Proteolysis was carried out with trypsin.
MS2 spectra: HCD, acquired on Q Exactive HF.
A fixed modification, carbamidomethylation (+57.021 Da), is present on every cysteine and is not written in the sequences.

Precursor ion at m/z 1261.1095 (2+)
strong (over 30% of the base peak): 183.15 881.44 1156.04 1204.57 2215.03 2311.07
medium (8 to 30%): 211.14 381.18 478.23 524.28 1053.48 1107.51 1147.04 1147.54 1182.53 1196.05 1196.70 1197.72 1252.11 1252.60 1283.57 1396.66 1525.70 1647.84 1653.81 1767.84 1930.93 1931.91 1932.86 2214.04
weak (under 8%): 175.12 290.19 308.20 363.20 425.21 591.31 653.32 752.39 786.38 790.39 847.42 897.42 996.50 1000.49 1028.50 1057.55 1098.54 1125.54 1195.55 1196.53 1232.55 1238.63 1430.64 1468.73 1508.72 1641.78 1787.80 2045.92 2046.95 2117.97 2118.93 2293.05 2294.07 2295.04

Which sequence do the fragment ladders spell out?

Precursor m/z 1261.1095 at 2+ works out to 2520.204 Da neutral mass.

The y-ion series, read from the C-terminus, with a start of 19.018 (water plus a proton):
y1 175.12: +156.10 = R
y3 425.21: +250.09 = tentatively S + Y, order unknown
y4 524.28: +99.07 = V
y5 653.32: +129.04 = E
y6 752.39: +99.07 = V
y7 881.44: +129.05 = E
y9 1053.48: +172.04 = tentatively D + G, order unknown
y10 1182.53: +129.05 = E
y11 1283.57: +101.04 = T
y12 1396.66: +113.09 = L/I
y13 1525.70: +129.04 = E
y14 1653.81: +128.11 = K
y15 1767.84: +114.03 = N
y17 2045.92: +278.08 = tentatively D + Y, or M + M(+15.99), order unknown
y(n) 2311.07: +265.15 = tentatively H + K, order unknown
Gap between the last y ion and the whole peptide (MH+): 210.14 = tentatively L/I + P, order unknown

The b-ion series, read from the N-terminus, with a start of 1.007 (one proton):
b2 211.14: +210.13 = tentatively L/I + P, order unknown
b3 308.20: +97.06 = P
b(n) 591.31: +283.11 = residues not identified by this step
b(n) 996.50: +405.19 = residues not identified by this step
b(n) 1125.54: +129.04 = E
b(n) 1238.63: +113.09 = L/I
b(n) 1468.73: +230.10 = tentatively E + T, or M + V, order unknown

Across the two ladders, b 308.20 to the complement of y 2045.92: 168.10 = tentatively A + P, order unknown
Across the two ladders, b 591.31 to the complement of y 2045.92: 115.01 = D
Across the two ladders, b 591.31 to the complement of y 1767.84: 163.07 = Y

Putting the steps together: [210.13]P[168.10]DYNKELTE[172.04]EVEV[250.09]R. This is not a full sequence. Read L as L or I.

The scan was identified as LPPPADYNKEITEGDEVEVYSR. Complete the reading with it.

The gap of 210.13 is LP, calculated 210.137.
The gap of 168.10 is PA, calculated 168.090.
The gap of 172.04 is GD, calculated 172.048.
The gap of 250.09 is YS, calculated 250.095.
Calculated mass 2520.202 Da; observed 2520.204 Da.

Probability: 0.99
Fragment assignments:
* 1204.57 = y21 2+
* 1156.04 = y20 2+
* 2311.07 = y20
* 183.15 = a2
* 881.44 = y7
* 1283.57 = y11
* 211.14 = b2
* 1053.48 = y9
* 1525.70 = y13
* 2214.04 = y19
* 1252.60 = precursor-NH3 2+
* 1396.66 = y12
* 1147.54 = y20-NH3 2+
* 381.18 = internal PPAD
* 1107.51 = y19 2+
* 1767.84 = y15
* 524.28 = y4
* 1653.81 = y14
* 478.23 = internal PPPAD
* 1182.53 = y10
* 1196.05 = y21-NH3 2+
* 1252.11 = precursor-H2O 2+
* 1147.04 = y20-H2O 2+
* 996.50 = b9
* 2294.07 = y20-NH3
* 1125.54 = b10
* 425.21 = y3
* 752.39 = y6
* 591.31 = b6
* 1195.55 = y21-H2O 2+
* 2045.92 = y17
* 308.20 = b3
* 175.12 = y1
* 1238.63 = b11
* 290.19 = b3-H2O
* 653.32 = y5
* 2293.05 = y20-H2O
* 363.20 = internal PPPA
* 1508.72 = b14-NH3
* 1468.73 = b13